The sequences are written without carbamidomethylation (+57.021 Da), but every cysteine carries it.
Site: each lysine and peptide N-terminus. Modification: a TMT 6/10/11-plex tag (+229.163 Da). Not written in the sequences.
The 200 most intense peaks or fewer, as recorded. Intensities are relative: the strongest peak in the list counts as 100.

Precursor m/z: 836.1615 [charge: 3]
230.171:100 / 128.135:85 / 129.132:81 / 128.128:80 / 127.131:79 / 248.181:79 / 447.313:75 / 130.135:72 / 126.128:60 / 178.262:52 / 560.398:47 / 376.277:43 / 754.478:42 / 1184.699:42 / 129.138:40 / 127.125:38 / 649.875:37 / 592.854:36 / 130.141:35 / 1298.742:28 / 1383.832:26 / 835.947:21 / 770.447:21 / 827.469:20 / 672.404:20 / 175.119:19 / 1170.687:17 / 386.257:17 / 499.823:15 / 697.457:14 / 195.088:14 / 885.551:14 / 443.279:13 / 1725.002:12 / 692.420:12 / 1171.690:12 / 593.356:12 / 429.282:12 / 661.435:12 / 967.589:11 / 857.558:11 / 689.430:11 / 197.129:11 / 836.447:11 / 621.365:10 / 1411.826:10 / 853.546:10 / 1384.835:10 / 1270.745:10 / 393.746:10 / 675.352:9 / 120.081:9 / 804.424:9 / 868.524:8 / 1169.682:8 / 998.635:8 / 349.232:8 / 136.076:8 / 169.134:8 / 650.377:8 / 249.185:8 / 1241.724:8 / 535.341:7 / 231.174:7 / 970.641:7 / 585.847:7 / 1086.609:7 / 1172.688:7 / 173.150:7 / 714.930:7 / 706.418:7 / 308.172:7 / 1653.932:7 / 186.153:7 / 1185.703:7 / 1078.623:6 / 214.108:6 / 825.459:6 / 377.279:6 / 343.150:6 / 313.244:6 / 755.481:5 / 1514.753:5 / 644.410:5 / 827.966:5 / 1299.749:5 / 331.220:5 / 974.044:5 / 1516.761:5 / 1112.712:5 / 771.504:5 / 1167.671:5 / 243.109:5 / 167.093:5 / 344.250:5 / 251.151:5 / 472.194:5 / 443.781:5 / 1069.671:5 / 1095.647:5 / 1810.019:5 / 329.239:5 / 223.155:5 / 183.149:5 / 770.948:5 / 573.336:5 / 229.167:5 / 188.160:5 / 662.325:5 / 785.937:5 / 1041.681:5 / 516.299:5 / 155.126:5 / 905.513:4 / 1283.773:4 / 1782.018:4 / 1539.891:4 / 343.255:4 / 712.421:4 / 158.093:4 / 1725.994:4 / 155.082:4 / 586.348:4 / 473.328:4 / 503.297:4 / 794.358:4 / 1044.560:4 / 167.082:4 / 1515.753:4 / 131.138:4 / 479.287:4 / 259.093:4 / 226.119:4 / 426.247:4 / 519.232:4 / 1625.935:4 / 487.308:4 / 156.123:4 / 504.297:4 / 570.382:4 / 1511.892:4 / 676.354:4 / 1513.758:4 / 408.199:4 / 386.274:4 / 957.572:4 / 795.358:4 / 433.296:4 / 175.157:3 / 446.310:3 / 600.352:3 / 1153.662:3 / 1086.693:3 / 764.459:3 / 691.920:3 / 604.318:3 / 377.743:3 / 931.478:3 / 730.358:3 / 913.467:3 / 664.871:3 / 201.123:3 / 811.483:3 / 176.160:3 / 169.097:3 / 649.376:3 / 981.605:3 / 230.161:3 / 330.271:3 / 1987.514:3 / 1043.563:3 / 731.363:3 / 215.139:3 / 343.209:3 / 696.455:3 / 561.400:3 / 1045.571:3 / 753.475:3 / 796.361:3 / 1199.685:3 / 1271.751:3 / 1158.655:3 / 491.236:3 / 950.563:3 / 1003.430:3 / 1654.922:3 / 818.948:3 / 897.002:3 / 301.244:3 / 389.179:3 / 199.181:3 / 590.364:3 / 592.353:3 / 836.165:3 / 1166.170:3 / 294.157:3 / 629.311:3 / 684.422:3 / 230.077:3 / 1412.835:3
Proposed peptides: {"RFGVPVIADGGIQNVGHIAK": 0.99}
PTMs: only the fixed ones
Backbone bonds with an ion: 18 of 19
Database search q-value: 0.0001
Neutral mass: 2505.463 Da
Residues whose order the peaks leave open: F2-G3
Marked peaks: 376.277 (y1 +K), 447.313 (y2 +A), 560.398 (y3 +I), 697.457 (y4 +H), 349.232 (y4++), 754.478 (y5 +G), 377.743 (y5++), 853.546 (y6 +V), 967.589 (y7 +N), 1095.647 (y8 +Q), 386.274 (b1 +R), 590.364 (b3 +FG), 689.430 (b4 +V), 393.746 (b5++ +P), 885.551 (b6 +V), 443.279 (b6++), 998.635 (b7 +I), 499.823 (b7++), 1069.671 (b8 +A), 535.341 (b8++), 1184.699 (b9 +D), 592.854 (b9++), 1241.724 (b10 +G), 621.365 (b10++), 1298.742 (b11 +G), 649.875 (b11++), 1411.826 (b12 +I), 706.418 (b12++), 1539.891 (b13 +Q), 770.447 (b13++), 1653.932 (b14 +N), 827.469 (b14++), 1810.019 (b16 +VG), 905.513 (b16++), 974.044 (b17++ +H), 950.563 (y7-NH3), 1078.623 (y8-NH3), 573.336 (b3-NH3), 672.404 (b4-NH3), 868.524 (b6-NH3), 981.605 (b7-NH3), 1167.671 (b9-NH3), 818.948 (b14-NH3++), 897.002 (b16-NH3++), 661.435 (a4), 857.558 (a6), 970.641 (a7), 1041.681 (a8), 1270.745 (a11), 1383.832 (a12), 1511.892 (a13), 1625.935 (a14), 1782.018 (a16), 836.165 (precursor+++), 167.093 (int GH-CO), 169.134 (int VP-CO), 195.088 (int GH), 197.129 (int VP), 223.155 (int HI-CO), 230.077 (int DGG), 243.109 (int QN), 251.151 (int HI), 294.157 (int VGH), 308.172 (int GHI), 408.199 (int NVGH), 120.081 (imm(F)), 230.171 (cleaved tag), 126.128 (reporter), 127.125 (reporter), 127.131 (reporter), 128.128 (reporter), 128.135 (reporter), 129.132 (reporter), 129.138 (reporter), 130.135 (reporter), 130.141 (reporter), 131.138 (reporter), 231.174 (cleaved tag 13C), 377.279 (y1 13C), 443.781 (b6++ 13C), 561.400 (y3 13C), 593.356 (b9++ 13C), 650.377 (b11++ 13C), 755.481 (y5 13C), 770.948 (b13++ 13C), 827.966 (b14++ 13C), 1185.703 (b9 13C), 1271.751 (a11 13C), 1299.749 (b11 13C), 1384.835 (a12 13C), 1412.835 (b12 13C), 1654.922 (b14 13C)

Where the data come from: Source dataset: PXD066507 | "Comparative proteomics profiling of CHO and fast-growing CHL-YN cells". The analysed material came from Cricetulus griseus. Conditions of this sample: tmt channels: CHO-K1-IgG cells, CHL-YN-IgG cells, lung tissue (triplicates); fraction: 24. Protease for the digest: trypsin. Precursors were fragmented using HCD; instrument: Orbitrap Fusion Lumos.